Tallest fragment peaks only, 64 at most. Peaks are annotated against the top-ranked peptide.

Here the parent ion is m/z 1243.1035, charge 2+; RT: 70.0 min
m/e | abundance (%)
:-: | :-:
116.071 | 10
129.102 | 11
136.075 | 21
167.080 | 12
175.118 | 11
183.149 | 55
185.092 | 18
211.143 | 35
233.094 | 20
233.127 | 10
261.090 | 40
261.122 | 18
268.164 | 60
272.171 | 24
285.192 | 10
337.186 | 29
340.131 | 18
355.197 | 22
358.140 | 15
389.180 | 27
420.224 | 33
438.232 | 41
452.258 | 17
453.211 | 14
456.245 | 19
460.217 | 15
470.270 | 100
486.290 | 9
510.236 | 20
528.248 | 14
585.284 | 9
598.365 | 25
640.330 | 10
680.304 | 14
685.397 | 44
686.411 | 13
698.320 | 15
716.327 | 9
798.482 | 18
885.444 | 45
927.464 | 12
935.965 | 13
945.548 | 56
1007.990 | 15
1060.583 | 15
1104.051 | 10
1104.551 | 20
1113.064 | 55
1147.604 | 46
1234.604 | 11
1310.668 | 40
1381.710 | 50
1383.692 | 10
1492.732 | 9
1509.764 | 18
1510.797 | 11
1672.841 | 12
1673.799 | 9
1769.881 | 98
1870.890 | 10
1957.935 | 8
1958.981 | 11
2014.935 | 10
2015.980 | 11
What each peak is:
y4: 470.270
y15: 1769.881
int. PLG: 268.164
y8: 945.548
int. PL-CO: 183.149
y20^2: 1113.064
y12: 1381.710
y10: 1147.604
y15^2: 885.444
y6: 685.397
b2: 261.090
y11: 1310.668
int. PL: 211.143
int. PYQ: 389.180
y5: 598.365
y2: 272.171
int. PLGS: 355.197
imm(Y): 136.075
y20-NH3^2: 1104.551
a2: 233.094
b5-H2O: 510.236
int. PLGST: 456.245
y7: 798.482
int. PY: 261.122
b3-H2O: 340.131
y13: 1509.764
y4-H2O: 452.258
y9: 1060.583
y18^2: 1007.990
b7-H2O: 698.320
int. PYQA: 460.217
b3: 358.140
b4-H2O: 453.211
b5: 528.248
y16^2: 935.965
y16-NH3^2: 927.464
y14: 1672.841
y1: 175.118
int. PY-CO: 233.127
y20-H2O^2: 1104.051
y13-NH3: 1492.732
b7: 716.327
Peptide call: EMPLGSTPYQAYSDFLSKPTPR
Estimated confidence: 99%
Modified residues: none
Theoretical neutral mass: 2484.1995 Da
Precursor mass error: -2.8 ppm
Share of listed intensity explained: 80%
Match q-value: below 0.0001
Protein's organism: Drosophila melanogaster

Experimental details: Taxon: Drosophila melanogaster. The peptides result from digestion with trypsin. Fragmentation was carried out by HCD, with Q Exactive as the instrument.